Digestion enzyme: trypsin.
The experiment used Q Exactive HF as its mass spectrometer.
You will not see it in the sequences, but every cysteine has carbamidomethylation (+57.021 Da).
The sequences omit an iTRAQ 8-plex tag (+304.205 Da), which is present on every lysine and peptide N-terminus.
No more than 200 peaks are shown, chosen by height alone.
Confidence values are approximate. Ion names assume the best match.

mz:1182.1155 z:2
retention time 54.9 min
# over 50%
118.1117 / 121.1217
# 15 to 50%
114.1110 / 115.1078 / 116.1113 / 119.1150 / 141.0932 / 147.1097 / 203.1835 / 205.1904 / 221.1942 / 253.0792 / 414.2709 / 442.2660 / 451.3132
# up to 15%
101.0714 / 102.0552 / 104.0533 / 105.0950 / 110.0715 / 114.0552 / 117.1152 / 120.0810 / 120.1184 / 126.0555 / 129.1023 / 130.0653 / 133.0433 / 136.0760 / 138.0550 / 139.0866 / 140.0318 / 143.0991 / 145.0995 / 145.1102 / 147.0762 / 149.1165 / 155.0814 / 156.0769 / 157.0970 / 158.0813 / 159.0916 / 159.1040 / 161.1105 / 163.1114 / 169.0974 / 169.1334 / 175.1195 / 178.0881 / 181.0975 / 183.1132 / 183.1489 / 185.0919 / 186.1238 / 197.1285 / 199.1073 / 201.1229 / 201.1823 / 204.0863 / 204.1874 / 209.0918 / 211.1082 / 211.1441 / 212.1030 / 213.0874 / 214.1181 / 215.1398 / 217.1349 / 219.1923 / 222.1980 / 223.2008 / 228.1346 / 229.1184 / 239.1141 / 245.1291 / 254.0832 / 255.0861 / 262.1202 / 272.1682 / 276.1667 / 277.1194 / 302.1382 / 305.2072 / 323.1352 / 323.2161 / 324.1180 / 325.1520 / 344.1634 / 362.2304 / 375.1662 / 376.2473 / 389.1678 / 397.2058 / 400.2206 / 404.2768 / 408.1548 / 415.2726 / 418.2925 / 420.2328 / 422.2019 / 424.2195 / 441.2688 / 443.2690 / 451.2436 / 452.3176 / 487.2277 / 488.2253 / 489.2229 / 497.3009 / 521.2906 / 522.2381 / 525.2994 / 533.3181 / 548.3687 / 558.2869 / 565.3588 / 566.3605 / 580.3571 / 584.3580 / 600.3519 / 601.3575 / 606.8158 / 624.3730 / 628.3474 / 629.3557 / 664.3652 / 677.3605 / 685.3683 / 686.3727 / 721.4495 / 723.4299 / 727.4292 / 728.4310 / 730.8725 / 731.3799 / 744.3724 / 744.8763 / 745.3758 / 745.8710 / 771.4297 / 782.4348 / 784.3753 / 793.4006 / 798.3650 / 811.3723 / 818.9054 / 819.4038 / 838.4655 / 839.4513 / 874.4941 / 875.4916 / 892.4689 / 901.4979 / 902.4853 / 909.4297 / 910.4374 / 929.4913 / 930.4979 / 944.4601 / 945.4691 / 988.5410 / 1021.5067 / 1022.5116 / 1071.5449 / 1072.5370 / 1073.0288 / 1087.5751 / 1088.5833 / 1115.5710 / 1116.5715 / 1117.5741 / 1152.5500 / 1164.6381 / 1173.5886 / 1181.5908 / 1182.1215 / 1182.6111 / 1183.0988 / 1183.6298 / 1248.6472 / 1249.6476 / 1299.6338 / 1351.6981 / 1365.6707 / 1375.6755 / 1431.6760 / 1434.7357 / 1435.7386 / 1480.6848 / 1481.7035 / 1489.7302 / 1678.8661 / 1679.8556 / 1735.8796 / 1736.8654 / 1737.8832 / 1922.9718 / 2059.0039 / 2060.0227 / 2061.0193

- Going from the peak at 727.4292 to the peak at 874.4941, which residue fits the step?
  Peak-to-peak difference 147.0649; matches phenylalanine (F), residue mass 147.0684.

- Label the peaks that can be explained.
  118.1117 (reporter), 121.1217 (reporter), 442.2660 (b1), 119.1150 (reporter), 115.1078 (reporter), 451.3132 (y1), 114.1110 (reporter), 116.1113 (reporter), 414.2709 (a1), 110.0715 (Imm-H), 685.3683 (b3), 1248.6472 (y7), 628.3474 (b2), 600.3519 (a2), 1115.5710 (b6), 1087.5751 (a6), 136.0760 (Imm-Y), 1249.6476 (y7 iso1), 929.4913 (b5), 443.2690 (b1 iso1), 580.3571 (y2), 1116.5715 (b6 iso1), 159.0916 (Imm-W), 375.1662 (internal-PYN), 727.4292 (y3), 1088.5833 (a6 iso1), 686.3727 (b3 iso1), 629.3557 (b2 iso1), 452.3176 (y1 iso1), 1735.8796 (y11), 601.3575 (a2 iso1), 874.4941 (y4), 988.5410 (y5), 930.4979 (b5 iso1), 120.1184 (reporter), 745.3758 (b9^2), 558.2869 (b6^2), 901.4979 (a5), 745.8710 (b9^2 iso1), 1434.7357 (y8), 102.0552 (Imm-E), 415.2726 (a1 iso1), 818.9054 (b10^2), 606.8158 (b7^2), 1678.8661 (y10), 1173.5886 (parent-NH3^2), 728.4310 (y3 iso1), 1375.6755 (b8), 1435.7386 (y8 iso1), 875.4916 (y4 iso1), 1489.7302 (b9), 782.4348 (b4), 1117.5741 (b6 iso2), 117.1152 (reporter), 1679.8556 (y10 iso1), 488.2253 (internal-WGPF), 819.4038 (b10^2 iso1)

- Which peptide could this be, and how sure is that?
  HWGPFWPYNFFEK
Estimated probability: 0.99
Competing matches: nothing close